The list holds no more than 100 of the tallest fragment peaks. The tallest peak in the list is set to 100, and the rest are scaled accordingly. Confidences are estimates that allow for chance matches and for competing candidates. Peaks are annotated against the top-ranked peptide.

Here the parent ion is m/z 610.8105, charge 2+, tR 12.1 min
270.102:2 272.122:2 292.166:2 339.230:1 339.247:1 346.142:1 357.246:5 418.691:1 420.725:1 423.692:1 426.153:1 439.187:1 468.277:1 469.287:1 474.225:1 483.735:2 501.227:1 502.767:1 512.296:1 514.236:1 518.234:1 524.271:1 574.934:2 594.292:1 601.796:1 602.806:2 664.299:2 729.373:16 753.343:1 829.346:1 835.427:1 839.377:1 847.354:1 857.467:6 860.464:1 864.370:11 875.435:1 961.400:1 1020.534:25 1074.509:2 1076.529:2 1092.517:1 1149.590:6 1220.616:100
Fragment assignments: {"y3 +PLK": 357.246, "y6 +DEQ": 729.373, "y7 +K": 857.467, "y8 +Y": 1020.534, "y9 +E": 1149.590, "b7": 864.370, "b9 +PL": 1074.509, "y4-17": 468.277, "y7-17^2": 420.725, "b3-18": 346.142, "b4-18": 474.225, "b7-17": 847.354, "b7-18^2": 423.692, "prec-18^2": 601.796, "prec": 1220.616, "int. KDEQ": 501.227}
Matches:
#1 AEYKDEQPLK (confidence 0.99)
Explained intensity: 83%; Bonds covered: 6 of 9; Protein: Adenosylhomocysteinase (ahcY, A5FJK3); Protein positions: 41-50; Protein's organism: Flavobacterium johnsoniae; Measured neutral mass: 1219.606 Da; Order not fixed by the main ion series: D5-Q7, P8-L9

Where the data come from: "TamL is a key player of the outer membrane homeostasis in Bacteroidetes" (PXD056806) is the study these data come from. The sample was prepared from Flavobacterium johnsoniae. Sample details: medium: CYE medium. Protein digestion was performed with trypsin. Mass spectrometer: timsTOF Pro.